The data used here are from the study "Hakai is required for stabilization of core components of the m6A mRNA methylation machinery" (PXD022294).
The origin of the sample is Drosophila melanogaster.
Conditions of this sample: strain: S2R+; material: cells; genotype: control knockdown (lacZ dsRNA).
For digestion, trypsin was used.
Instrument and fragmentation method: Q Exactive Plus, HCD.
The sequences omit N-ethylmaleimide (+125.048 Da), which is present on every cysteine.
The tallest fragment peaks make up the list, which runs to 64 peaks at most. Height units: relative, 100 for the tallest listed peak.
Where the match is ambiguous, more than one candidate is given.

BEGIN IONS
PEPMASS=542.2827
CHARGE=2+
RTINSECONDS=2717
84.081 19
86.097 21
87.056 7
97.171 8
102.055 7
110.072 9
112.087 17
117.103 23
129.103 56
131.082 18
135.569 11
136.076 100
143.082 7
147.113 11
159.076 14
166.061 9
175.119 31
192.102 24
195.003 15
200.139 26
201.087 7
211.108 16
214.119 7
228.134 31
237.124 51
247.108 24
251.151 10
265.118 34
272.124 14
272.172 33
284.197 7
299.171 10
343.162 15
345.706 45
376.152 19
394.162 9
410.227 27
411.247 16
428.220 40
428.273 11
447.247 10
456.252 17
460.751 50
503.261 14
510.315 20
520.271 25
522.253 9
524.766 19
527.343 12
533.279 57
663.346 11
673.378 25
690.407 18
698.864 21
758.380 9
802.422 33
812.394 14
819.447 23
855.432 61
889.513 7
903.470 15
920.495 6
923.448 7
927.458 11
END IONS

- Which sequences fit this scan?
  YTEYVRPR
Reliability: 99%
Other contenders: -

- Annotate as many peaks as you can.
  102.055 -> immonium E | 112.087 -> immonium R-NH3 | 136.076 -> immonium Y | 175.119 -> y1 | 237.124 -> a2 | 247.108 -> b2-H2O | 265.118 -> b2 | 272.172 -> y2 | 345.706 -> y5++ | 376.152 -> b3-H2O | 394.162 -> b3 | 410.227 -> y6++ | 411.247 -> y3-NH3 | 428.273 -> y3 | 460.751 -> y7++ | 510.315 -> y4-NH3 | 527.343 -> y4 | 533.279 -> parent-H2O++ | 673.378 -> y5-NH3 | 690.407 -> y5 | 802.422 -> y6-NH3 | 812.394 -> b6 | 819.447 -> y6 | 903.470 -> y7-NH3 | 920.495 -> y7

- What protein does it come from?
  phosphoinositide 5-phosphatase (Synj, Q5U0V7), residues 529 to 536.